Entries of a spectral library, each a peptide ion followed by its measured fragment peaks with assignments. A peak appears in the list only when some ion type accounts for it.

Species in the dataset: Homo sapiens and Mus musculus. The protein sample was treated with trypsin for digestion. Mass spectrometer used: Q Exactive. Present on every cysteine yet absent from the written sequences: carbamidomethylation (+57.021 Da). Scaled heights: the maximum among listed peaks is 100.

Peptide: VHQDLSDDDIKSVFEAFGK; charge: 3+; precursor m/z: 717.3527
> 1557.738 / 5 "y14"
> 1470.703 / 3 "y13"
> 1138.501 / 17 "b10"
> 1125.629 / 6 "y10"
> 1110.498 / 4 "a10"
> 1025.415 / 35 "b9"
> 1012.548 / 22 "y9"
> 1008.384 / 4 "b9-NH3"
> 957.459 / 25 "y17++"
> 948.948 / 37 "y17-NH3++"
> 948.454 / 13 "y17-H2O++"
> 910.387 / 5 "b8"
> 893.431 / 18 "y16++"
> 884.451 / 67 "y8"
> 866.441 / 4 "y8-H2O"
> 835.915 / 12 "y15++"
> 797.419 / 13 "y7"
> 795.363 / 6 "b7"
> 779.375 / 10 "y14++"
> 711.677 / 6 "precursor-NH3+++"
> 698.349 / 23 "y6"
> 684.328 / 41 "y18+++"
> 680.336 / 4 "b6"
> 678.342 / 11 "y12++"
> 668.311 / 3 "b12-H2O++"
> 620.833 / 5 "y11++"
> 593.304 / 12 "b5"
> 563.320 / 14 "y10++"
> 551.282 / 8 "y5"
> 534.251 / 4 "y5-NH3"
> 506.777 / 19 "y9++"
> 480.219 / 10 "b4"
> 433.120 / 5 "internal SDDD"
> 422.239 / 19 "y4"
> 381.148 / 3 "internal HQD"
> 365.192 / 21 "b3"
> 357.177 / 6 "internal QDL"
> 351.202 / 24 "y3"
> 348.154 / 6 "internal FEA"
> 277.118 / 5 "internal FE"
> 266.124 / 7 "internal HQ"
> 244.093 / 8 "internal QD"
> 242.186 / 5 "internal IK"
> 237.134 / 100 "b2"
> 209.139 / 21 "a2"
> 204.134 / 35 "y2"
> 201.123 / 6 "internal LS"
> 187.107 / 5 "y2-NH3"
> 186.123 / 8 "y2-H2O"
Confidence: confident

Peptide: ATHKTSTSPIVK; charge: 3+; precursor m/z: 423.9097
> 960.572 / 13 "y9"
> 832.478 / 33 "y8"
> 814.411 / 9 "b8"
> 796.393 / 8 "b8-H2O"
> 731.430 / 14 "y7"
> 644.397 / 13 "y6"
> 599.842 / 16 "y11++"
> 549.318 / 51 "y10++"
> 543.348 / 33 "y5"
> 540.313 / 11 "y10-H2O++"
> 539.294 / 7 "b5"
> 512.771 / 7 "b10++"
> 480.786 / 11 "y9++"
> 468.253 / 7 "internal THKT"
> 456.316 / 84 "y4"
> 456.233 / 34 "b9++"
> 447.225 / 24 "b9-H2O++"
> 418.234 / 8 "precursor-NH3+++"
> 417.908 / 10 "precursor-H2O+++"
> 407.705 / 11 "b8++"
> 400.231 / 30 "y11+++"
> 398.697 / 12 "b8-H2O++"
> 366.548 / 22 "y10+++"
> 359.265 / 15 "y3"
> 310.210 / 16 "internal PIV"
> 310.149 / 13 "b3"
> 298.176 / 9 "internal SPI"
> 272.177 / 8 "y5++"
> 266.160 / 25 "internal HK"
> 246.180 / 59 "y2"
> 239.113 / 22 "internal TH"
> 228.662 / 53 "y4++"
> 228.169 / 12 "y2-H2O"
> 211.143 / 35 "internal PI"
> 189.087 / 8 "internal TS"
> 185.091 / 7 "internal SP"
> 183.148 / 27 "internal PI-CO"
> 173.092 / 36 "b2"
> 171.076 / 7 "internal TS-H2O"
> 161.092 / 8 "internal TS-CO"
> 155.081 / 6 "b2-H2O"
> 147.112 / 93 "y1"
> 145.097 / 59 "a2"
> 130.086 / 68 "y1-NH3"
> 129.102 / 100 "y1-H2O"
> 110.071 / 63 "imm H"
Confidence: confident